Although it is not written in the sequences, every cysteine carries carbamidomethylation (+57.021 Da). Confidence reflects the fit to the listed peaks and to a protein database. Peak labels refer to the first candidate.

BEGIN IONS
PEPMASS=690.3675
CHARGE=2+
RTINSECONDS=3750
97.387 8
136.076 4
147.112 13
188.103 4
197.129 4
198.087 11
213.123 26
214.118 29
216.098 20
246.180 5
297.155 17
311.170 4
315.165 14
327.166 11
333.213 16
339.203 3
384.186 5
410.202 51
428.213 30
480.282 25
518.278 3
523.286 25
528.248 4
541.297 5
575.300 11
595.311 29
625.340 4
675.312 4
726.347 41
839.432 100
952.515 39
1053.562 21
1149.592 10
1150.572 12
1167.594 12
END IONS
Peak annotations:
mz,ion
147.112,y1 +K
246.180,y2 +V
333.213,y3 +S
480.282,y4 +F
595.311,y5 +D
726.347,y6 +M
839.432,y7 +L
952.515,y8 +I
1053.562,y9 +T
213.123,b2 +(+42.01)-AV
327.166,b3 +N
428.213,b4 +T
541.297,b5 +I
518.278,y9-H2O++
1149.592,y10-H2O
1150.572,y10-NH3
575.300,y10-H2O++
410.202,b4-H2O
523.286,b5-H2O
188.103,NT-CO internal
198.087,NT-H2O internal
214.118,VN internal
216.098,NT internal
297.155,VNT-H2O internal
315.165,VNT internal
Suggested sequence: (+42.01)-AVNTILMDFSVK [99%]
Modified residues: acetylation on the N-terminus
Error: +2.8 ppm
Explained intensity: 92%
Measured neutral mass: 1378.720 Da

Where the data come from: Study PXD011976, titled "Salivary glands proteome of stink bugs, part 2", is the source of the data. The origin of the sample is Nezara viridula. Conditions of this sample: material: salivary glands; sex and stage: mature female; extract: soluble protein extract, trypsin digest. The protease used was trypsin. The instrument used was Q Exactive Plus.